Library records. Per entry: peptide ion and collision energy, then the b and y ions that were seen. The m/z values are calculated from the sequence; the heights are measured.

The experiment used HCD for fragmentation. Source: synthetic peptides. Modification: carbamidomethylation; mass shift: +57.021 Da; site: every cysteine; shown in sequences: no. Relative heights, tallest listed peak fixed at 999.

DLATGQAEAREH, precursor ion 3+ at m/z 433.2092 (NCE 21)
156.077: 79 [y1]
229.118: 244 [b2]
256.632: 4 [y4++]
285.119: 6 [y2]
300.155: 50 [b3]
356.672: 7 [y6++]
401.203: 13 [b4]
420.702: 28 [y7++]
441.220: 14 [y3]
449.212: 168 [y8++]
499.736: 370 [y9++]
512.258: 35 [y4]
535.255: 999 [y10++]
641.300: 31 [y5]
712.337: 51 [y6]
840.396: 7 [y7]
897.417: 14 [y8]

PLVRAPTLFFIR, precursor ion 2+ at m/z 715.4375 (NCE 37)
175.119: 999 [y1]
211.144: 706 [b2]
288.203: 117 [y2]
310.213: 135 [b3]
368.229: 43 [b7++]
424.771: 143 [b8++]
435.271: 72 [y3]
447.266: 49 [y7++]
466.314: 333 [b4]
498.305: 105 [b9++]
537.351: 70 [b5]
560.835: 58 [y9++]
582.340: 43 [y4]
610.369: 94 [y10++]
666.911: 56 [y11++]
735.451: 159 [b7]
848.535: 390 [b8]
893.524: 820 [y7]
964.561: 769 [y8]
995.604: 458 [b9]
1142.672: 334 [b10]
1255.756: 104 [b11]

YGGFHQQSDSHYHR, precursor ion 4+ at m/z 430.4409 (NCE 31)
175.119: 284 [y1]
221.092: 36 [b2]
278.114: 19 [b3]
301.135: 29 [y7+++]
306.654: 188 [y4++]
312.178: 216 [y2]
350.170: 495 [y5++]
407.683: 31 [y6++]
432.194: 384 [y10+++]
451.199: 70 [y7++]
475.241: 533 [y3]
481.217: 82 [y11+++]
500.224: 130 [y12+++]
515.228: 47 [y8++]
519.231: 999 [y13+++]
562.241: 62 [b5]
579.258: 102 [y9++]
612.300: 98 [y4]
647.787: 163 [y10++]
699.332: 71 [y5]
814.359: 37 [y6]
901.391: 80 [y7]

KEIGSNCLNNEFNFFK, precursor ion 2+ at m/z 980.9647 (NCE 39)
147.113: 741 [y1]
258.145: 364 [b2]
294.181: 999 [y2]
371.229: 325 [b3]
428.250: 64 [b4]
441.250: 374 [y3]
508.745: 30 [b9++]
515.282: 82 [b5]
555.293: 375 [y4]
565.767: 64 [b10++]
629.325: 84 [b6]
630.288: 92 [b11++]
702.361: 232 [y5]
789.356: 119 [b7]
831.404: 75 [y6]
902.440: 143 [b8]
945.446: 95 [y7]
1016.483: 120 [b9]
1059.489: 127 [y8]
1130.526: 75 [b10]
1172.573: 50 [y9]
1259.568: 92 [b11]
1332.604: 40 [y10]
1406.637: 35 [b12]

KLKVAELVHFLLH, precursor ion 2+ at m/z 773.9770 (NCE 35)
156.077: 999 [y1]
242.186: 102 [b2]
269.161: 188 [y2]
370.281: 53 [b3]
382.245: 67 [y3]
469.350: 40 [b4]
509.824: 138 [b9++]
529.313: 62 [y4]
540.387: 32 [b5]
583.358: 137 [b10++]
639.900: 65 [b11++]
653.388: 53 [y11++]
666.372: 88 [y5]
669.429: 19 [b6]
696.442: 23 [b12++]
782.513: 46 [b7]
878.525: 36 [y7]
881.582: 69 [b8]
1007.567: 37 [y8]
1018.641: 33 [b9]
1078.604: 127 [y9]
1165.709: 54 [b10]
1177.673: 67 [y10]
1278.793: 54 [b11]

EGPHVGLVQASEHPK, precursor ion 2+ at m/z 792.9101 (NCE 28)
147.113: 53 [y1]
244.166: 548 [y2]
381.224: 132 [y3]
421.183: 250 [b4]
520.251: 520 [b5]
577.273: 61 [b6]
597.299: 56 [y5]
651.352: 66 [y12++]
668.336: 86 [y6]
671.331: 200 [b13++]
690.357: 113 [b7]
699.878: 258 [y13++]
719.857: 81 [b14++]
728.389: 442 [y14++]
789.425: 109 [b8]
796.395: 148 [y7]
895.463: 170 [y8]
917.484: 50 [b9]
988.521: 64 [b10]
1008.547: 72 [y9]
1065.569: 999 [y10]
1164.637: 243 [y11]
1204.596: 121 [b12]
1301.696: 70 [y12]
1341.655: 181 [b13]

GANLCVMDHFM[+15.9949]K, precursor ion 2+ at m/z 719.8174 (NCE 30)
129.066: 186 [b2]
147.113: 144 [y1]
243.109: 910 [b3]
294.148: 161 [y2]
356.193: 393 [b4]
441.217: 200 [y3]
516.224: 131 [b5]
542.225: 244 [y8++]
578.276: 361 [y4]
598.767: 255 [y9++]
655.788: 188 [y10++]
691.307: 64 [y11++]
693.302: 242 [y5]
824.343: 576 [y6]
923.411: 596 [y7]
998.418: 103 [b9]
1083.442: 999 [y8]
1145.487: 85 [b10]
1196.526: 201 [y9]
1292.522: 25 [b11]
1310.569: 30 [y10]

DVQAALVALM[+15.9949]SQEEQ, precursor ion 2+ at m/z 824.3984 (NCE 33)
147.076: 999 [y1]
215.103: 181 [b2]
276.119: 140 [y2]
343.161: 473 [b3]
405.162: 54 [y3]
414.198: 565 [b4]
485.235: 804 [b5]
533.220: 48 [y4]
598.320: 547 [b6]
620.252: 106 [y5]
697.388: 260 [b7]
767.288: 77 [y6]
768.425: 196 [b8]
880.372: 57 [y7]
881.509: 48 [b9]
951.409: 30 [y8]
1050.477: 20 [y9]
1163.561: 21 [y10]

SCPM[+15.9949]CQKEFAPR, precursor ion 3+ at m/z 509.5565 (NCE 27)
175.119: 5 [y1]
248.070: 147 [b2]
272.172: 12 [y2]
343.209: 10 [y3]
345.123: 2 [b3]
374.211: 3 [y6++]
490.277: 24 [y4]
518.256: 18 [y8++]
591.773: 33 [y9++]
619.320: 23 [y5]
640.300: 999 [y10++]
720.315: 4 [y11++]
747.415: 11 [y6]
875.473: 7 [y7]
1035.504: 20 [y8]

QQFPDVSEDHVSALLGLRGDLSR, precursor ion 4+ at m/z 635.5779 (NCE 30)
175.119: 27 [y1]
257.124: 92 [b2]
375.235: 50 [y3]
404.193: 37 [b3]
493.791: 10 [y9++]
498.623: 63 [y14+++]
536.965: 47 [y15+++]
550.333: 16 [y10++]
579.980: 24 [y16+++]
585.851: 27 [y11++]
608.990: 191 [y17+++]
629.367: 325 [y12++]
642.013: 213 [y18+++]
678.902: 164 [y13++]
680.355: 175 [y19+++]
712.706: 999 [y20+++]
747.431: 90 [y14++]
761.729: 362 [y21+++]
804.944: 77 [y15++]
869.466: 45 [y16++]
912.982: 109 [y17++]
962.516: 32 [y18++]
1020.029: 36 [y19++]
1068.556: 17 [y20++]

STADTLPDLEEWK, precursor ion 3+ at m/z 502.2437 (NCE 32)
147.113: 452 [y1]
189.087: 286 [b2]
260.124: 16 [b3]
333.192: 428 [y2]
352.684: 24 [y5++]
375.151: 52 [b4]
458.724: 999 [y7++]
462.235: 150 [y3]
589.283: 36 [b6]
591.277: 281 [y4]
704.361: 367 [y5]
801.362: 34 [b8]
819.388: 465 [y6]
916.441: 679 [y7]